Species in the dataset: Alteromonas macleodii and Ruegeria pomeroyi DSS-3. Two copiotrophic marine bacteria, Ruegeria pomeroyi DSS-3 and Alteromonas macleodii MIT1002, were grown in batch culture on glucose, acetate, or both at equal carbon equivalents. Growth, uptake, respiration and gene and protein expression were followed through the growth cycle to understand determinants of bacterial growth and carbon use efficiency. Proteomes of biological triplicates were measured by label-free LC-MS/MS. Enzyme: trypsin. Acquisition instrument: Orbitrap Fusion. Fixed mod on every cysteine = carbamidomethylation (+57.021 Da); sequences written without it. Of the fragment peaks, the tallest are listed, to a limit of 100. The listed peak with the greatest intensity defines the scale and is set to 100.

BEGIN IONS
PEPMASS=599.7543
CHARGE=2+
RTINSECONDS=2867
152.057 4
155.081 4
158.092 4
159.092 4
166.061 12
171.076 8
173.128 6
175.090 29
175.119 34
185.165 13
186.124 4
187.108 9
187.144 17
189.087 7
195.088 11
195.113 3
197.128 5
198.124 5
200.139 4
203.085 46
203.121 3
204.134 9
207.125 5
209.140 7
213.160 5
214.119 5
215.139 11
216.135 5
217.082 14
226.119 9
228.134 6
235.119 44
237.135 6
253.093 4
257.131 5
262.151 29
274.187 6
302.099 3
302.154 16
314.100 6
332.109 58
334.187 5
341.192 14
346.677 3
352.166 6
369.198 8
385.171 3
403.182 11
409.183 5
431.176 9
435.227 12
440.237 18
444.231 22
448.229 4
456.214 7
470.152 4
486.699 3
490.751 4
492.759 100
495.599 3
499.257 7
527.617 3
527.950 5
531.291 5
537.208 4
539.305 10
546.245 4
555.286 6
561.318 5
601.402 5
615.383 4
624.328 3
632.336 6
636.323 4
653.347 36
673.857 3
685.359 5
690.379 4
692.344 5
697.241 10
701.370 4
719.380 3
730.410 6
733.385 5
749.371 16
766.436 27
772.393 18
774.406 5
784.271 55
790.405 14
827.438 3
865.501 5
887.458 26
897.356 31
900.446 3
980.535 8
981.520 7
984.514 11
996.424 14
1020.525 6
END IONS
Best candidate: AMVISCCDSR
Posterior probability: 0.99
PTMs: only the fixed ones
Calculated mass: 1197.4940 Da
Matched intensity: 24%
Bond coverage: 7 of 9
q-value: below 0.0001
Protein: Carbonic anhydrase (SPO3715, Q5LM49)
Protein's organism: Ruegeria pomeroyi
Labelled peaks: 784.271 [y6] | 203.085 [b2] | 175.119 [y1] | 897.356 [y7] | 262.151 [y2] | 175.090 [a2] | 302.154 [b3] | 996.424 [y8] | 697.241 [y5] | 537.208 [y4] | 158.092 [y1-NH3]
Apparently also in the isolation window: TDDVINVAGHR [z=2] - 217.082 [b2] | 332.109 [b3] | 369.198 [y3] | 431.176 [b4] | 440.237 [y4] | 539.305 [y5] | 653.347 [y6] | 766.436 [y7] | 865.501 [y8]